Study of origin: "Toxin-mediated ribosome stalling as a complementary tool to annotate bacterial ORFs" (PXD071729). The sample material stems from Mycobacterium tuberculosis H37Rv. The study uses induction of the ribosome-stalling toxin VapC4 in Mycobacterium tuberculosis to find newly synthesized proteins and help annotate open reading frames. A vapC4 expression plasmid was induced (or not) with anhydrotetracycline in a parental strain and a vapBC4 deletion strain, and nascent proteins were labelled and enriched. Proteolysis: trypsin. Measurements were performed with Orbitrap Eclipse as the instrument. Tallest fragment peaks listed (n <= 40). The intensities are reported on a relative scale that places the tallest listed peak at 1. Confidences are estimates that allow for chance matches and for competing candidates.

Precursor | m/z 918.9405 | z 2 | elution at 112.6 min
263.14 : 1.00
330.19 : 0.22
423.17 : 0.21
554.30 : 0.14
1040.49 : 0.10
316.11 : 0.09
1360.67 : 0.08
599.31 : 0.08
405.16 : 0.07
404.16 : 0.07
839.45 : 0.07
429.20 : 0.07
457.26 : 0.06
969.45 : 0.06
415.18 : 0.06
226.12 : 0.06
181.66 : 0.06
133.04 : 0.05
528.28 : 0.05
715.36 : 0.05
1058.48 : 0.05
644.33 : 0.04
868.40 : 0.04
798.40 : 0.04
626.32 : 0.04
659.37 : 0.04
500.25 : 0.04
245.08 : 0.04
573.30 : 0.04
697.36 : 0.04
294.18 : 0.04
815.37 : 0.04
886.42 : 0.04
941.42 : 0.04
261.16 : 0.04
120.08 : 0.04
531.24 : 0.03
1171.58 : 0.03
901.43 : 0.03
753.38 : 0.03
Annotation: {"y2": 263.14, "y3": 423.17, "b4": 415.18, "b5": 528.28, "b6": 599.31, "b8": 815.37, "b9": 886.42, "b11": 1058.48, "b12": 1171.58, "y3-H2O": 405.16, "b9-H2O": 868.40, "b10-H2O": 969.45, "b11-H2O": 1040.49, "int. DE": 245.08, "int. DEA": 316.11, "int. ATAC(+57.02)": 404.16, "int. DEAL": 429.20, "imm. F": 120.08, "imm. C(cam)": 133.04}
Putative peptide: VDEALATDATAIATAC(+57.02)PF, 99%
Modifications: carbamidomethylation on C16 | Calculated monoisotopic mass: 1835.8611 Da | Share of listed intensity explained: 64% | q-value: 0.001 | From protein: Probable iron-sulfur-binding reductase (Rv0338c, O33268) | Residues: 671-688 | Neutral mass: 1835.866 Da